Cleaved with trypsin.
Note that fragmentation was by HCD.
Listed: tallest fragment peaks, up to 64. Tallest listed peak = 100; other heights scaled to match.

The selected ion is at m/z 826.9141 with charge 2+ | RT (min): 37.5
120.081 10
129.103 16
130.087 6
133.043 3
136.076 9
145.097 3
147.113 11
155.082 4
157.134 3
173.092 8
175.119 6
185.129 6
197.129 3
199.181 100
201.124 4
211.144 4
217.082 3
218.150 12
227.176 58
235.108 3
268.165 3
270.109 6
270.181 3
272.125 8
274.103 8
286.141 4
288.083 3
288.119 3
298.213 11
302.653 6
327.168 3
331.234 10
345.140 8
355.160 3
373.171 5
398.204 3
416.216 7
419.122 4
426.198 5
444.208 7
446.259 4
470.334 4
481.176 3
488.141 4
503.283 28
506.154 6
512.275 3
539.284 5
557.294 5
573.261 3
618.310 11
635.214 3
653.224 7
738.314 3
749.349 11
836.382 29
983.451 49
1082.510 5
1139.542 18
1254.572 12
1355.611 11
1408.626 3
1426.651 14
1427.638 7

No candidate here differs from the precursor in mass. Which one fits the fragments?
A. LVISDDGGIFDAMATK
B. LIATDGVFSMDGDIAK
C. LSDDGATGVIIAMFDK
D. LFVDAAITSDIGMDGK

B fits best.

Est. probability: 0.99
Assignments:
mz,ion
147.113,y1
218.150,y2
331.234,y3
446.259,y4
503.283,y5
618.310,y6
749.349,y7
836.382,y8
983.451,y9
1082.510,y10
1139.542,y11
1254.572,y12
1355.611,y13
1426.651,y14
227.176,b2
298.213,b3
129.103,y1-H2O
130.087,y1-NH3
201.124,y2-NH3
199.181,a2
145.097,internal AT-CO
155.082,internal AT-H2O
157.134,internal IA-CO
173.092,internal AT
185.129,internal IA
217.082,internal TD
235.108,internal FS
270.109,internal ATD-H2O
272.125,internal DGV
274.103,internal TDG
286.141,internal GDI
288.083,internal DGD
288.119,internal ATD
345.140,internal ATDG
373.171,internal TDGV
419.122,internal MDGD
481.176,internal FSMD
120.081,imm F